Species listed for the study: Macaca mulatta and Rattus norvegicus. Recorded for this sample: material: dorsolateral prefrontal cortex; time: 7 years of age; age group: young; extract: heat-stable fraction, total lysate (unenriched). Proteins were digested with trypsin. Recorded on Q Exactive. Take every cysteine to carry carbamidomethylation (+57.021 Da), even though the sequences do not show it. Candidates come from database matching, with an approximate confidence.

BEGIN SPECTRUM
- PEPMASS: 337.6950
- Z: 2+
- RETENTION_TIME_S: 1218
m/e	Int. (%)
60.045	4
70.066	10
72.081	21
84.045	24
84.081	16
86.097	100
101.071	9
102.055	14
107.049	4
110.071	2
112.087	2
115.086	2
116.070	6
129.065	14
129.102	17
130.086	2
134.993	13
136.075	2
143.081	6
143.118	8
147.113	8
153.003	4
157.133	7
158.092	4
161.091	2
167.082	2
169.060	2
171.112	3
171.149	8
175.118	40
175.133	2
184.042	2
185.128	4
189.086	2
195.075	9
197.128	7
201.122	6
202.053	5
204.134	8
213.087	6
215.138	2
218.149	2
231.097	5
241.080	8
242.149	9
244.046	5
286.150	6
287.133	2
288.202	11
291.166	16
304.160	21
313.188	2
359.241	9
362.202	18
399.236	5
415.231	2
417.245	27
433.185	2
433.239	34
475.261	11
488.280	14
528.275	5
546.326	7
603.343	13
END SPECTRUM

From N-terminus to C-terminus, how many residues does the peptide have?
The peptide is 8 residues long.

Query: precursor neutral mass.
Computed: 673.375 Da. Method: (m/z − 1.00728) × 2.

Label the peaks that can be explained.
60.05 = immonium S, 84.08 = immonium K-NH3, 86.10 = immonium L/I, 101.07 = a2+, 129.07 = b2+, 129.10 = y1-H2O+, 130.09 = y1-NH3+, 147.11 = y1+, 204.13 = y2+, 242.15 = b3+, 287.13 = int(AASG), 291.17 = y3+, 313.19 = b4+, 362.20 = y4+, 415.23 = y5-H2O+, 433.24 = y5+, 528.28 = b7+, 546.33 = y6+, 603.34 = y7+

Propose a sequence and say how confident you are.
AGLAASGK (0.99)

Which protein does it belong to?
G protein-regulated inducer of neurite outgrowth 1 (GPRIN1, H9FPJ5, Macaca mulatta), residues 526 to 533.